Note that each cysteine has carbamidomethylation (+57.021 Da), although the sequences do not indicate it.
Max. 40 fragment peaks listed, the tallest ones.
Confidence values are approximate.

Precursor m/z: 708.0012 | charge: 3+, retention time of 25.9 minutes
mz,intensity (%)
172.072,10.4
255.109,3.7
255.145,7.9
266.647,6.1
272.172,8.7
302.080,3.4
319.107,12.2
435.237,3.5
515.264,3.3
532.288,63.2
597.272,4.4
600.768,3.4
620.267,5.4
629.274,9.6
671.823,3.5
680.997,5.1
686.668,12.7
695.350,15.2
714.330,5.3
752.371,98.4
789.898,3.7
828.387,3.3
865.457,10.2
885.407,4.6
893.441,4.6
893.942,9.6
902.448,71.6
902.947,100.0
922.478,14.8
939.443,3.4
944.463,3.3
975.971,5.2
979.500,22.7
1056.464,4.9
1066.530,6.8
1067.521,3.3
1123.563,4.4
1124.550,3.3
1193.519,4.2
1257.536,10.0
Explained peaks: {"y2": 272.17, "y3": 435.24, "y4": 532.29, "y4++": 266.65, "y5": 695.35, "y6": 752.37, "y7": 865.46, "y8": 922.48, "y9": 979.50, "y10": 1066.53, "y17++": 789.90, "y19++": 902.45, "y20++": 975.97, "b2": 172.07, "b3": 319.11, "b6": 714.33, "b9": 885.41, "b12": 1056.46, "b14++": 600.77, "b15": 1257.54, "b15++": 629.27, "y2-NH3": 255.15, "y4-NH3": 515.26, "y19-H2O++": 893.44, "y19-NH3++": 893.94, "b3-CH4SO": 255.11, "b3-NH3": 302.08, "b15-H2O++": 620.27, "parent-CH4SO+++": 686.67, "y19++ M+1": 902.95}
Match: GNM[Oxidation]PQR[Methyl]GGGGGGSGGIGYPYPR, probability 0.99
Mods: oxidation on M3 and methylation on R6
Molecular formula: C89H136N30O29S
Theoretical neutral mass: 2120.9810 Da
Mass error: +0.4 ppm
Share of listed intensity explained: 93%
Bond coverage: 14 of 21
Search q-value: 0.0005
Source protein: Heterogeneous nuclear ribonucleoprotein U (HNRNPU, Q00839)
Location: 734-755
Organism: Homo sapiens
Order not shown by the fragments: G1-N2, P4-Q5, P21-R22

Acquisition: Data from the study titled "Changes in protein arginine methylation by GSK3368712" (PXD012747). The analysed material came from Homo sapiens. The proteins had been digested by trypsin. Peptide fragmentation: HCD.